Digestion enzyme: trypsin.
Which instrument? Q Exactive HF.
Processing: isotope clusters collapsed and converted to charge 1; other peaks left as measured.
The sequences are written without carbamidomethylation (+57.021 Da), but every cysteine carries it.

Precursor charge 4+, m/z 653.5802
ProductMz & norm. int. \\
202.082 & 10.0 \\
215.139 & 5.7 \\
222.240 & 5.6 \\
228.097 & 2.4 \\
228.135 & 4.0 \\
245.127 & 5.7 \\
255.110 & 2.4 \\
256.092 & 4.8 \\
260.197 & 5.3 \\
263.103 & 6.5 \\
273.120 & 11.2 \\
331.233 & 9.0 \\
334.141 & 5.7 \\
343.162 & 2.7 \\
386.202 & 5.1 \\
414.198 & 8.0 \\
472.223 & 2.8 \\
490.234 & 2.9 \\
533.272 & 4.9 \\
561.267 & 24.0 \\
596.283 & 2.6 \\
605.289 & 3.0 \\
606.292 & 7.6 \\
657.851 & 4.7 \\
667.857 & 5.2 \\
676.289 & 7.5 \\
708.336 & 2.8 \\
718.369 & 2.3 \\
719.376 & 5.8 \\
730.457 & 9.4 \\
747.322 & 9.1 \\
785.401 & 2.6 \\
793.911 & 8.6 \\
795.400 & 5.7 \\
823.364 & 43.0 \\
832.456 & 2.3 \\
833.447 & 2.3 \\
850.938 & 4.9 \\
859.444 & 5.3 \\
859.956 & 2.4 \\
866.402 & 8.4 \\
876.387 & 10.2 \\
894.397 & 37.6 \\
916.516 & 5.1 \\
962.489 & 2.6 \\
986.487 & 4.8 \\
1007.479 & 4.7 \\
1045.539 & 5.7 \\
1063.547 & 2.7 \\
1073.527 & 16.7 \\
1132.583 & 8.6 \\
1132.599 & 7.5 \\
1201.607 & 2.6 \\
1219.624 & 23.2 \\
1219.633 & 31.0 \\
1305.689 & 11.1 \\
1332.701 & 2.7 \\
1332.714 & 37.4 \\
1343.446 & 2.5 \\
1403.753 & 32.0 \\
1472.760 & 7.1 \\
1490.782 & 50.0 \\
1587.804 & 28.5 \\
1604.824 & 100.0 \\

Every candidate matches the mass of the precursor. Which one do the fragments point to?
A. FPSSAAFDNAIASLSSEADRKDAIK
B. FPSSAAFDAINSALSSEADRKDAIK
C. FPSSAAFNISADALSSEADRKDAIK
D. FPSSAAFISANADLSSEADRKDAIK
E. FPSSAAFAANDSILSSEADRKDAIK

B. Number of matched b and y ions: 13 for A, 17 for B, 13 for C, 11 for D and 11 for E.

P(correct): 98%
Fragment matches:
m/z 260.197: y2
m/z 331.233: y3
m/z 730.457: y6
m/z 916.516: y8
m/z 1132.599: y10
m/z 1219.624: y11
m/z 1332.714: y12
m/z 1403.753: y13
m/z 1490.782: y14
m/z 1604.824: y15
m/z 245.127: b2
m/z 490.234: b5
m/z 561.267: b6
m/z 708.336: b7
m/z 823.364: b8
m/z 894.397: b9
m/z 1007.479: b10
m/z 1201.607: y11-H2O
m/z 657.851: y12-H2O++
m/z 1472.760: y14-H2O
m/z 1587.804: y15-NH3
m/z 793.911: y15-H2O++
m/z 850.938: y16-NH3++
m/z 472.223: b5-H2O
m/z 876.387: b9-H2O
m/z 533.272: a6
m/z 866.402: a9
m/z 202.082: internal NS
m/z 228.135: internal IN
m/z 255.110: internal NSA-H2O
m/z 263.103: internal FD
m/z 273.120: internal NSA
m/z 334.141: internal AFD
m/z 343.162: internal PSSA
m/z 386.202: internal AINS
m/z 414.198: internal DAIN